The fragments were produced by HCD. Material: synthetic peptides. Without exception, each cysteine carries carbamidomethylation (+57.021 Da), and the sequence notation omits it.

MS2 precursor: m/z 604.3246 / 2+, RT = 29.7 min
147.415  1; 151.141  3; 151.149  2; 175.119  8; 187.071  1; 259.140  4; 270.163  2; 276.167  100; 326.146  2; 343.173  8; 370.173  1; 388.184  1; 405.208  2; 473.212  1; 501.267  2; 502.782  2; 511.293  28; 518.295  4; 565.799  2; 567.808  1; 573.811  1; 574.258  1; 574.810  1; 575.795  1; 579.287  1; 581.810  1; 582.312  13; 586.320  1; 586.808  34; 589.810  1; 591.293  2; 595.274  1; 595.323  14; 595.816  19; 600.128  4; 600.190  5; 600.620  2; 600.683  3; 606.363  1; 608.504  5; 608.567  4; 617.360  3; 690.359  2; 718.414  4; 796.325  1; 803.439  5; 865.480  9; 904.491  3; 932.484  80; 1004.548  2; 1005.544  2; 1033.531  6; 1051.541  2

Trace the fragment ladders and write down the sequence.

The neutral mass is 1206.635 Da for the 2+ precursor at m/z 604.3246.

The y ladder begins at 19.018 (water plus a proton) and is read from the C-terminus:
y1 175.119: +156.101 = R
y2 276.167: +101.048 = T
y3 405.208: +129.041 = E
y4 518.295: +113.087 = L/I
y5 617.360: +99.065 = V
y6 718.414: +101.054 = T
y7 865.480: +147.066 = F
The gap from the last y ion to the whole peptide (MH+) is 342.16, which corresponds to a mass that would fit R + W

From the N-terminus, the b series, with one proton (1.007) as its origin:
b? 187.071: +186.064 = a mass that would fit W, or A + D, or E + G
b? 343.173: +156.102 = R
b? 591.293: +248.120 = a mass that would fit F + T
b? 690.359: +99.066 = V
b? 803.439: +113.080 = L/I
b? 932.484: +129.045 = E
b? 1033.531: +101.047 = T
Difference between MH+ less water and the last b ion: 156.10 = R

Reading, N- to C-terminus: [186.064]RFTVLETR (unresolved stretches are given as masses). Read L as L or I.

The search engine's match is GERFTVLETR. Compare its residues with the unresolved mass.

186.064: GE, 186.064 by calculation
Total: 1206.636 Da calculated, 1206.635 Da from the precursor.

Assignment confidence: near certain, 99%
Fragment assignments: y(1) = 175.12 | b(2) = 187.07 | y(2)-NH3 = 259.14 | y(2) = 276.17 | b(3)-NH3 = 326.15 | b(3) = 343.17 | y(3)-NH3 = 388.18 | y(3) = 405.21 | b(4)-NH3 = 473.21 | y(4)-NH3 = 501.27 | y(8)-NH3^2+ = 502.78 | y(8)^2+ = 511.29 | y(4) = 518.30 | b(5)-NH3 = 574.26 | b(5) = 591.29 | prec-H2O^2+ = 595.32 | prec-NH3^2+ = 595.82 | y(5) = 617.36 | b(6) = 690.36 | y(6) = 718.41 | b(7) = 803.44 | y(7) = 865.48 | a(8) = 904.49 | b(8) = 932.48 | y(8)-NH3 = 1004.55 | y(8)-NH3 13C = 1005.54 | b(9) = 1033.53